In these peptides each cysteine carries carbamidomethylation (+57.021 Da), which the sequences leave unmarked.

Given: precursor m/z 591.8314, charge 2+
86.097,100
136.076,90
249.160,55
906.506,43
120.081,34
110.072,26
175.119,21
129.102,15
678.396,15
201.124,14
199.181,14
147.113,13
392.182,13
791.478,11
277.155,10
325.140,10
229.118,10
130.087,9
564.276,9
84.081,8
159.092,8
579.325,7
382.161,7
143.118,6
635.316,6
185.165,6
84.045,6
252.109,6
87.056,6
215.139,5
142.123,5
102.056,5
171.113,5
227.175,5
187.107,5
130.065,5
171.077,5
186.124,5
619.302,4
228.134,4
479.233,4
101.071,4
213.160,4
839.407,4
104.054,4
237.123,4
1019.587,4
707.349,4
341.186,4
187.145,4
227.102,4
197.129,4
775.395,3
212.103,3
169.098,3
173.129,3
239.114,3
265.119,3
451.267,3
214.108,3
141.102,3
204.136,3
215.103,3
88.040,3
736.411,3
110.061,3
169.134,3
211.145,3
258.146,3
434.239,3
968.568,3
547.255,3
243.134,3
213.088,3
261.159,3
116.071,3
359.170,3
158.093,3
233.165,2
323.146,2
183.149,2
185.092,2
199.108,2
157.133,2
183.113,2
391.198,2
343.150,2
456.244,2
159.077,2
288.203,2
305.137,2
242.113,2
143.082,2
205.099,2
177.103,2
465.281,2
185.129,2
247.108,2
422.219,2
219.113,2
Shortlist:
- YIDIVQYIR - 99%
Mods: none | Explained intensity: 54% | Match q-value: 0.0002 | Order taken from the database: none
Annotation:
y1: 175.119
y2: 288.203
y3: 451.267
y4: 579.325
y5: 678.396
y6: 791.478
y7: 906.506
y8: 1019.587
b2: 277.155
b3: 392.182
y1-17: 158.093
y3-17: 434.239
a2: 249.160
int(IV-28): 185.165
int(ID-28): 201.124
int(IV): 213.160
int(VQ): 228.134
int(ID): 229.118
int(VQY): 391.198
int(DIVQ): 456.244
immonium Q-17: 84.045
immonium L/I: 86.097
immonium D: 88.040
immonium Q: 101.071
immonium Y: 136.076

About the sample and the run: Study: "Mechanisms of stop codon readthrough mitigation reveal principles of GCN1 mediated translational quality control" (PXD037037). Species in the dataset: Caenorhabditis elegans and Homo sapiens. The peptides result from digestion with trypsin. Data were collected with HCD fragmentation on Q Exactive HF.